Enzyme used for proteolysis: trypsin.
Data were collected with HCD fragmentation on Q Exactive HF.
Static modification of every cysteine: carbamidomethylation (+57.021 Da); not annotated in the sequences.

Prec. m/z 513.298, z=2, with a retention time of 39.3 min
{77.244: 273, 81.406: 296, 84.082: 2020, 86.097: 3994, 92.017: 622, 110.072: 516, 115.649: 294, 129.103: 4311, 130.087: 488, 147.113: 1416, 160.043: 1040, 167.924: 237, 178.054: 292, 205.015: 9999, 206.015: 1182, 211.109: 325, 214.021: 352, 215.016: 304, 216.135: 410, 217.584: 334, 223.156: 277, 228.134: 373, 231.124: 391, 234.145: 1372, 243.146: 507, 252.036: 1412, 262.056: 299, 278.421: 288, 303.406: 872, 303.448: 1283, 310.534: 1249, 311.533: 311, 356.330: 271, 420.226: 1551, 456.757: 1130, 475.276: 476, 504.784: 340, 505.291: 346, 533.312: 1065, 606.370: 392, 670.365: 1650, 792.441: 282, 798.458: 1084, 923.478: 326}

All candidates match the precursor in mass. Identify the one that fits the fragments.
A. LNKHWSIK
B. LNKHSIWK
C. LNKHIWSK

It's C: LNKHIWSK. b and y ions matched: 6 for A, 6 for B and 10 for C.

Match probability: 0.99
Annotation:
  129.103 y1-H2O
  86.097 immonium L/I
  84.082 immonium K-NH3
  670.365 y5
  420.226 y3
  147.113 y1
  234.145 y2
  456.757 y7²⁺
  798.458 y6
  533.312 y4
  110.072 immonium H
  130.087 y1-NH3
  475.276 b4-H2O
  216.135 y2-H2O
  606.370 b5
  228.134 b2
  504.784 prec-NH3²⁺
  211.109 b2-NH3
  792.441 b6